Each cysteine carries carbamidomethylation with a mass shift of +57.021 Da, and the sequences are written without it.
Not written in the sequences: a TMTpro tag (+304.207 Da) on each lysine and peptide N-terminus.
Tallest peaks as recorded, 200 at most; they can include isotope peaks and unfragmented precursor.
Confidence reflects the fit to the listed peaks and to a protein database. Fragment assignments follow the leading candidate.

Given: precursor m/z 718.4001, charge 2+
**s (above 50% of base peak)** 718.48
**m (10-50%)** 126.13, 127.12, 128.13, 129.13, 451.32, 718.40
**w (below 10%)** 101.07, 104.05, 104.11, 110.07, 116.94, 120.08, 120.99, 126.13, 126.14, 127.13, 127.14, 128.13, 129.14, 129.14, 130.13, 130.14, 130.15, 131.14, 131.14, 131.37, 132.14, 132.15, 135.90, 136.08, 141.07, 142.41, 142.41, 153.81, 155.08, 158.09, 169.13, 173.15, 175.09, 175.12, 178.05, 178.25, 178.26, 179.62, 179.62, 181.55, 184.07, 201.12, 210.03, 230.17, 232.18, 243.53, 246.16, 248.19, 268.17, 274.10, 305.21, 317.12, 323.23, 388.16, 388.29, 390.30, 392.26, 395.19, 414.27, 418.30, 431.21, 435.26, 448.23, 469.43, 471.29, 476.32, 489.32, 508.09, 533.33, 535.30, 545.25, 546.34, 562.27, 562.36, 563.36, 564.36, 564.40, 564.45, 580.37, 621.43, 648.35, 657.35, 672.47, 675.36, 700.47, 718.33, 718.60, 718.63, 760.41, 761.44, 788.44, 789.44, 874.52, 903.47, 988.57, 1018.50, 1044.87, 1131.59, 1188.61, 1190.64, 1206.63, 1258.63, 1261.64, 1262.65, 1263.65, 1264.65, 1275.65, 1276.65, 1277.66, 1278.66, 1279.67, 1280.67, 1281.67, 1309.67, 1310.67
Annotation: {"175.12": "y1 +R", "246.16": "y2 +A", "448.23": "y3 +W[+15.9949]", "562.27": "y4 +N", "675.36": "y5 +I", "788.44": "y6 +L", "903.47": "y7 +D", "1018.50": "y8 +D", "418.30": "b1 +L", "533.33": "b2 +D", "648.35": "b3 +D", "761.44": "b4 +L", "874.52": "b5 +I", "988.57": "b6 +N", "1190.64": "b7 +W[+15.9949]", "158.09": "y1-NH3", "431.21": "y3-NH3", "545.25": "y4-NH3", "390.30": "a1", "718.40": "precursor 2+", "305.21": "intact tag", "126.13": "reporter ion", "126.13": "reporter ion", "126.14": "reporter ion", "127.12": "reporter ion", "127.13": "reporter ion", "127.14": "reporter ion", "128.13": "reporter ion", "128.13": "reporter ion", "129.13": "reporter ion", "129.14": "reporter ion", "129.14": "reporter ion", "130.13": "reporter ion", "130.14": "reporter ion", "130.15": "reporter ion", "131.14": "reporter ion", "131.14": "reporter ion", "132.14": "reporter ion", "132.15": "reporter ion", "789.44": "y6 iso1"}
Best candidate: LDDLINW[+15.9949]AR
Match probability: 0.90
Also possible: none in contention
Modified residues: oxidation on W7; Elemental formula: C58[13C]7H103N15[15N]2O19; Theoretical neutral mass: 1434.7792 Da; Precursor error: +4.5 ppm; Intensity explained: 44%; Bond coverage: 8 of 8; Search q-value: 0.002; From protein: NADH dehydrogenase [ubiquinone] iron-sulfur protein 7, mitochondrial (Ndufs7, Q9DC70); Species: Mus musculus

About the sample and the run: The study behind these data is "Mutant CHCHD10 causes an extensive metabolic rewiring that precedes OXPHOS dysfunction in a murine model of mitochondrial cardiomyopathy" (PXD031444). Sampled organism(s): Mus musculus. Digested with trypsin. Acquisition details: instrument Orbitrap Fusion Lumos, fragmentation HCD.